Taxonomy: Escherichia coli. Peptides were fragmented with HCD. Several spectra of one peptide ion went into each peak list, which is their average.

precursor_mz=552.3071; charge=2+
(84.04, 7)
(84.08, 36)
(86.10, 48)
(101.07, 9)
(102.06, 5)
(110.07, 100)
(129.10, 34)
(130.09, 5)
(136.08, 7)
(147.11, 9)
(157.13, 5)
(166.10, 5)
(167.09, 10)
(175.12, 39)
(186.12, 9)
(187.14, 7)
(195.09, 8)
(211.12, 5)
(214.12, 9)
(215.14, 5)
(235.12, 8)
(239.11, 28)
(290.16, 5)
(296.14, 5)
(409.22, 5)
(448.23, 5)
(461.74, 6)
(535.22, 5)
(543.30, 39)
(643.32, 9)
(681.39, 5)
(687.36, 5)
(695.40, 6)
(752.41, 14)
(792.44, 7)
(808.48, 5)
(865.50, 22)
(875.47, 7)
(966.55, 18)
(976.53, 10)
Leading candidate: HT(cam)LAQALHR
Est. probability: 99%
Other possibilities: none
Monoisotopic mass: 1102.5996 Da
Backbone bonds with an ion: 5 of 8
Protein match: Asparagine--tRNA ligase (asnS, P0A8M0)
Residues: 142-150
Taxon: Escherichia coli
Stretches of unproven order: A4-L7
Ion assignments:
* 84.04 = Imm-Q-17
* 86.10 = Imm-L/I
* 101.07 = Imm-Q
* 110.07 = Imm-H
* 175.12 = y1
* 296.14 = b2
* 409.22 = b3
* 543.30 = prec-18^2+
* 695.40 = y6
* 792.44 = b7
* 808.48 = y7
* 966.55 = y8